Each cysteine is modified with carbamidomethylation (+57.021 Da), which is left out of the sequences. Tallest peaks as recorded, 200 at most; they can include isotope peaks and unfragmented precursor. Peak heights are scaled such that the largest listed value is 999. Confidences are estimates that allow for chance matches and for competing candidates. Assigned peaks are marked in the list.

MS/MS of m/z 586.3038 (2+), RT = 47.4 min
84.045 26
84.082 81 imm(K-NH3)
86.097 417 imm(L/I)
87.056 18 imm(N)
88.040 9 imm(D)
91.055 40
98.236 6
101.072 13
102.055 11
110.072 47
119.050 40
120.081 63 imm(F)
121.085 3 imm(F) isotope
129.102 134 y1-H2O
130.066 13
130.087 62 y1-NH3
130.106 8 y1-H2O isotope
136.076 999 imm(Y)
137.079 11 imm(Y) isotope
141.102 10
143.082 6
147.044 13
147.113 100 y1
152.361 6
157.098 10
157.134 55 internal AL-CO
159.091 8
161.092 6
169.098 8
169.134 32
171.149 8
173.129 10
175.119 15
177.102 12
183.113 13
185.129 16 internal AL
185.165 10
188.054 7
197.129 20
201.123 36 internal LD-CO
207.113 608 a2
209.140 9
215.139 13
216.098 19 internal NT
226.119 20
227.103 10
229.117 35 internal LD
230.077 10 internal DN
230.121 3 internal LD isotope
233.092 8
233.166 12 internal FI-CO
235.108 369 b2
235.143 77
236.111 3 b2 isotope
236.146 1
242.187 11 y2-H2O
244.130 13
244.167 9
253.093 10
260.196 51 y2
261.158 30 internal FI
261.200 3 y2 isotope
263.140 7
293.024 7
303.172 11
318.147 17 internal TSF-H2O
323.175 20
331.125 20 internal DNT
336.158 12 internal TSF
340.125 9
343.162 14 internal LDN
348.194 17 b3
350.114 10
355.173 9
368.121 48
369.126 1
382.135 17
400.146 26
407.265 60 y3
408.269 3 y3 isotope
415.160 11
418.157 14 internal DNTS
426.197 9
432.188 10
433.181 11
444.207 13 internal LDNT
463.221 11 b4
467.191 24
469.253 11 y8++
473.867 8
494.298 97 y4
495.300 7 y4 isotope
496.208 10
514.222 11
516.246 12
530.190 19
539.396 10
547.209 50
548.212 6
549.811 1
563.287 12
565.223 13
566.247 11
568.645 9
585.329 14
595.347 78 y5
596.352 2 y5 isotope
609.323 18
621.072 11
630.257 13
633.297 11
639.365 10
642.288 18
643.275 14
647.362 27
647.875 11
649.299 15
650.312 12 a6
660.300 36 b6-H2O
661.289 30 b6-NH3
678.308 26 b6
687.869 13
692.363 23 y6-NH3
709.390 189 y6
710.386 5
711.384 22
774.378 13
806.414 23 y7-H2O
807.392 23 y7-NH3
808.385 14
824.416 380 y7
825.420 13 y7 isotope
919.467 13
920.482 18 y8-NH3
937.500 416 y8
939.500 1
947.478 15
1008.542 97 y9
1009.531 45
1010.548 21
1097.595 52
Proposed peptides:
1. YALDNTSFIK (confidence 99%)
Mods: none | Molecular formula: C54H82N12O17 | Mass error: +0.8 ppm | Share of listed intensity explained: 78% | Bond coverage: 9 of 9 | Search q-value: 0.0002 | Organism: Candida albicans | Neutral mass: 1170.593 Da

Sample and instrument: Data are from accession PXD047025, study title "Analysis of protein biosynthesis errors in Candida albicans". The sample under study is from Candida albicans. The sample: strain: T0; genotype: wild type; material: cells; medium: YPD; time: exponential phase (OD 1.0-1.5). The sample was digested using trypsin. Instrument used: Q Exactive.